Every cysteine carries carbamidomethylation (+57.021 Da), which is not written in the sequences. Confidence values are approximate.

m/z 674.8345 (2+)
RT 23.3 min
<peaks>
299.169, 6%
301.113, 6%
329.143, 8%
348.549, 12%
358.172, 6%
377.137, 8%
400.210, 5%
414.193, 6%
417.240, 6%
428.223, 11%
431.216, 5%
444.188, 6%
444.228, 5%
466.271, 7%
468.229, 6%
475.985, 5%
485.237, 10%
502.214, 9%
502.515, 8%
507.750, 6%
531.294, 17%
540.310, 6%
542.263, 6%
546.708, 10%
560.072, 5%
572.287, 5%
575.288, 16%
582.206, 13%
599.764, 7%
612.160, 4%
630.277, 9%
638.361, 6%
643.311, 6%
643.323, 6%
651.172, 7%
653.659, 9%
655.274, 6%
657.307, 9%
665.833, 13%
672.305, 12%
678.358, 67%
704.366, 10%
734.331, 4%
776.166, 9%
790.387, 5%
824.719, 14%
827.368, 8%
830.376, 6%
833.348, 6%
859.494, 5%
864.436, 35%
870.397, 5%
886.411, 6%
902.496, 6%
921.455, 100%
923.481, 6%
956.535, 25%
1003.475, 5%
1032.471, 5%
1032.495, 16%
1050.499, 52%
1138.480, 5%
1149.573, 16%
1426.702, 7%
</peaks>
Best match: AGAVEGWFNEIR
ID confidence: 99%
Elemental formula: C61H89N17O18
Monoisotopic mass: 1347.6571 Da
Share of listed intensity explained: 48%
Bond coverage: 7 of 11
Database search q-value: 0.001
From protein: Pry3 protein (DAPK24_044070, A0AAV5RB14)
Position in protein: 240-251
Protein's organism: Pichia kluyveri
Residues the ladder does not order: A1-A3, E10-R12
Peak annotations: 299.169 -> b4; 417.240 -> y3; 485.237 -> b6; 531.294 -> y4; 575.288 -> y9^2; 665.833 -> p-H2O^2; 678.358 -> y5; 864.436 -> y6; 921.455 -> y7; 1032.495 -> y8-H2O; 1050.499 -> y8; 1149.573 -> y9

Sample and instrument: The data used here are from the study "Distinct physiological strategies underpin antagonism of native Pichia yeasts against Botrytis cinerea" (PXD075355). Species in the dataset: Pichia kudriavzevii and Pichia kluyveri. The sample: material: cells from culture; treatment: mono-culture. Protease used: trypsin. Instrument for these spectra: timsTOF Pro.